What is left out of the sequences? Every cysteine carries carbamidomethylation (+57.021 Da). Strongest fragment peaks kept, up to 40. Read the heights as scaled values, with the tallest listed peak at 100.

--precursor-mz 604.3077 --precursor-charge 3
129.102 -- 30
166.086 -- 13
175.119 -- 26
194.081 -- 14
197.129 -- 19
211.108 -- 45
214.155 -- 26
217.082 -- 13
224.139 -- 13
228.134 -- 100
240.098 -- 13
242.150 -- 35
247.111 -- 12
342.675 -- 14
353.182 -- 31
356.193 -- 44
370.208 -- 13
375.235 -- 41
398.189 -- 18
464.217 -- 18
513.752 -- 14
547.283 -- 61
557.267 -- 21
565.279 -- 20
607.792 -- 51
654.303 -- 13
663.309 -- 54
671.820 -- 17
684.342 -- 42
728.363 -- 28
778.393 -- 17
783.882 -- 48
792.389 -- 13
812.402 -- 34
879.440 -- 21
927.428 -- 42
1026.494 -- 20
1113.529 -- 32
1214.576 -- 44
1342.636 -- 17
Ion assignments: {"175.119": "y_1", "375.235": "y_3", "547.283": "y_5", "684.342": "y_6", "342.675": "y_6(2+)", "812.402": "y_7", "927.428": "y_8", "464.217": "y_8(2+)", "1026.494": "y_9", "513.752": "y_9(2+)", "1113.529": "y_10", "557.267": "y_10(2+)", "1214.576": "y_11", "607.792": "y_11(2+)", "1342.636": "y_12", "671.820": "y_12(2+)", "728.363": "y_13(2+)", "792.389": "y_14(2+)", "228.134": "b_2", "356.193": "b_3", "398.189": "y_7-NH3(2+)", "663.309": "y_12-NH3(2+)", "783.882": "y_14-NH3(2+)", "211.108": "b_2-NH3", "214.155": "internal-QL-CO", "242.150": "internal-QL", "370.208": "internal-QQL"}
Call: VQQLQTSVDQHGDSLR (confidence 99%)
Precursor error: +2.4 ppm
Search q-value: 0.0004
Source protein: Keratin 4 (KRT4, A0A452G800)
Location: 350-365
Organism: Capra hircus
Measured neutral mass: 1809.901 Da
Residues whose order the peaks leave open: V1-Q2, G12-D13, S14-L15

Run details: Sample: Capra hircus. Experimental condition: material: rumen fluid. Cleaved with trypsin. Instrument | Q Exactive HF.